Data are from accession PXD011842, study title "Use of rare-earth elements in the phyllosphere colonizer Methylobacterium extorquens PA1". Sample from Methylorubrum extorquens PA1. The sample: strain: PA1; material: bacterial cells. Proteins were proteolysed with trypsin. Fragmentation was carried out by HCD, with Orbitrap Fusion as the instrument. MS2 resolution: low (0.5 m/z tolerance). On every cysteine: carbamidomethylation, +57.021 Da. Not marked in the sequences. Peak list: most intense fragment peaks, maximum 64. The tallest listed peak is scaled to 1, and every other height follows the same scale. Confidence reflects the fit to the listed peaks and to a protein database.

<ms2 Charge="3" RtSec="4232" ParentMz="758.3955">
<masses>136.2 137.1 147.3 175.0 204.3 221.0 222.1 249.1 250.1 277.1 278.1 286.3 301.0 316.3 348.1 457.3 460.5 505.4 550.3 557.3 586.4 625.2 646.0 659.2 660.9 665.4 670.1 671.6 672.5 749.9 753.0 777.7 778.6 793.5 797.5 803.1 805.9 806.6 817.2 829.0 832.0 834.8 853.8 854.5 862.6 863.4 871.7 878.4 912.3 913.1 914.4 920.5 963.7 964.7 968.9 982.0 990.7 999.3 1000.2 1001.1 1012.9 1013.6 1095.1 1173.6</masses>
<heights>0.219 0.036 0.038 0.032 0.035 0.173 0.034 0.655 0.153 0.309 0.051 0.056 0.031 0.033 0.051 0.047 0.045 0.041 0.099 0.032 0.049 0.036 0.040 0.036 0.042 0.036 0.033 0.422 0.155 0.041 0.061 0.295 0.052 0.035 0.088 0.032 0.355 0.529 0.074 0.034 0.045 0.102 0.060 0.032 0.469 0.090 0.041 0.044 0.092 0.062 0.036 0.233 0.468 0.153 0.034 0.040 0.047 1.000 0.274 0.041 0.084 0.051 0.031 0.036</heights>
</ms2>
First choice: YLASDLGPDGIRVNALSAGPMR
Certainty: high
Alternative assignments: nothing close
Chemical formula: C98H161N29O31S; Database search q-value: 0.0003; Source protein: Enoyl-[acyl-carrier-protein] reductase [NADH] (fabI, A0A1S1PBD6); Position in protein: 174-195; Taxon: Methylorubrum extorquens; Observed mass: 2272.165 Da; Order taken from the database: Y1-L2, S4-D5, P8-D9, G10-I11, R12-M21
Fragment matches: 136.2 is immonium Y, 175.0 is y1, 249.1 is a2, 277.1 is b2, 348.1 is b3, 550.3 is b5, 586.4 is y11^2, 671.6 is y13^2, 777.7 is y15^2, 805.9 is y16^2, 862.6 is y17^2, 914.4 is b9-18, 963.7 is y19^2, 999.3 is y20^2